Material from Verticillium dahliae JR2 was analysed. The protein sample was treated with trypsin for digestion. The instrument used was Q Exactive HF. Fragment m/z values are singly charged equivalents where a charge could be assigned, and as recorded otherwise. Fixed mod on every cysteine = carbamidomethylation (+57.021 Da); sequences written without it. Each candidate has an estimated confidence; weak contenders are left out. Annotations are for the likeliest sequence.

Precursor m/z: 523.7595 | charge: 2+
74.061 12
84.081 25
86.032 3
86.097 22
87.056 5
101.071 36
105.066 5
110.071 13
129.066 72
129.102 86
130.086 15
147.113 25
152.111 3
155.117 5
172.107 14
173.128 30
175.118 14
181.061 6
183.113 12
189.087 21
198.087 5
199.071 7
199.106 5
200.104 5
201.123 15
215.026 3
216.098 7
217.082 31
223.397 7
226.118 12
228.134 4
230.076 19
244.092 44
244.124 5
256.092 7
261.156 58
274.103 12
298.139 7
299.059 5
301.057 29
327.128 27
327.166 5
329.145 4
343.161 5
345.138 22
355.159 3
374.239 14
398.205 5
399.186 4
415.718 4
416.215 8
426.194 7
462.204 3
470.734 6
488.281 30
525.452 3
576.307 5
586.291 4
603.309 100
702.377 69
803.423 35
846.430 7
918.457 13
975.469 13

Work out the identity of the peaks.
y1 +K = 147.113, y2 +N = 261.156, y3 +L = 374.239, y4 +N = 488.281, y5 +D = 603.309, y6 +V = 702.377, y7 +T = 803.423, y8 +D = 918.457, y9 +G = 975.469, b2 +AG = 129.066, b3 +D = 244.092, b4 +T = 345.138, y1-H2O = 129.102, y1-NH3 = 130.086, y5-NH3 = 586.291, b4-H2O = 327.128, b5-H2O = 426.194, a2 = 101.071, a3 = 216.098, int. TV-CO = 173.128, int. TV-H2O = 183.113, int. DT-CO = 189.087, int. DT-H2O = 199.071, int. TV = 201.123, int. DT = 217.082, int. NL = 228.134, int. DN = 230.076, int. GDT-H2O = 256.092, int. GDT = 274.103, int. VDN = 329.145, int. DNL = 343.161, immonium T = 74.061, immonium K-NH3 = 84.081, immonium L/I = 86.097, immonium N = 87.056

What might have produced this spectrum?
AGDTVDNLNK
Assignment confidence: confident, 99%

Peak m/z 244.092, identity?
m/z 244.092 represents b3, namely the first 3 residues (AGD), charge 1+.

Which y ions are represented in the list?
y1, y2, y3, y4, y5, y6, y7, y8 and y9.

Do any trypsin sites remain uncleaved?
No missed sites.